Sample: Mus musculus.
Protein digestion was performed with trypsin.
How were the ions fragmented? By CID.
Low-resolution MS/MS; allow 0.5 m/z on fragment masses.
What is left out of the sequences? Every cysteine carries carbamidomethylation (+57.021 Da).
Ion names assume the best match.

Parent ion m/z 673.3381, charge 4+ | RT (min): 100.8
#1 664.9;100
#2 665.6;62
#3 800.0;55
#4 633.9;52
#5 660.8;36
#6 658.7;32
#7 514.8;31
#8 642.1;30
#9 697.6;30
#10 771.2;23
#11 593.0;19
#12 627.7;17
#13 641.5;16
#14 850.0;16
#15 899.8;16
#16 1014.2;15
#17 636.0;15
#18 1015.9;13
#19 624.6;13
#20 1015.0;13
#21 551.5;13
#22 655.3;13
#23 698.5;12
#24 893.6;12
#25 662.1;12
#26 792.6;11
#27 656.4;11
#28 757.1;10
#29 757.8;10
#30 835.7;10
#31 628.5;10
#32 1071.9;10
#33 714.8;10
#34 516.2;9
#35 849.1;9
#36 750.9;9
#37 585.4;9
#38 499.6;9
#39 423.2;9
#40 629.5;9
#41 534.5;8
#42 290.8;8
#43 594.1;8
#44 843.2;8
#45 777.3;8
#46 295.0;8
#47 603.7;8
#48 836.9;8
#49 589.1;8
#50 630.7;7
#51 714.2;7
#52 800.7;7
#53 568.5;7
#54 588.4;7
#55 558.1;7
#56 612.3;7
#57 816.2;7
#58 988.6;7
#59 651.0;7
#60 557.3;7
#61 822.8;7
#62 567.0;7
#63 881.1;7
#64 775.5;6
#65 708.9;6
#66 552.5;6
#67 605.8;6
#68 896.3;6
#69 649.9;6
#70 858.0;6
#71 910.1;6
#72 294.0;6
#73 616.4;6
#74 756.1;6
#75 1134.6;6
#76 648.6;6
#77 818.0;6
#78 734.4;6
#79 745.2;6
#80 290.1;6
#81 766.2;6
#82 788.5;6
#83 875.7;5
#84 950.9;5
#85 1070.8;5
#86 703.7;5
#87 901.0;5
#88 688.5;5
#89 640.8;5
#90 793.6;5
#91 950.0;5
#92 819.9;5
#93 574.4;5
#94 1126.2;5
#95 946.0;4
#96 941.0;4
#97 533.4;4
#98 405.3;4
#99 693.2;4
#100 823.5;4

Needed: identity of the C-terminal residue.
The residue is lysine (K).

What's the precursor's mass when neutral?
Evaluating 4 × (m/z − 1.00728) gives 2689.323 Da.

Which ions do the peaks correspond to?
{"423.2": "y3", "551.5": "y4", "792.6": "y6", "893.6": "y7", "714.8": "y11++", "641.5": "b6", "697.6": "b13++", "771.2": "b14++", "835.7": "b15++", "899.8": "b16++", "633.9": "b17+++", "1014.2": "b18++", "757.1": "b20+++", "800.0": "b21+++", "405.3": "y3-H2O", "514.8": "b14+++ or b10++", "793.6": "y6 M+1"}

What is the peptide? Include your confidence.
KRIEGGSSNVFSMFEQTQIQEFK 0.99

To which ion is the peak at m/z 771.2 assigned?
The m/z 771.2 peak is b14++, meaning the first 14 residues (KRIEGGSSNVFSMF), charge 2+.

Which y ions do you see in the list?
y3, y4, y6, y7 and y11.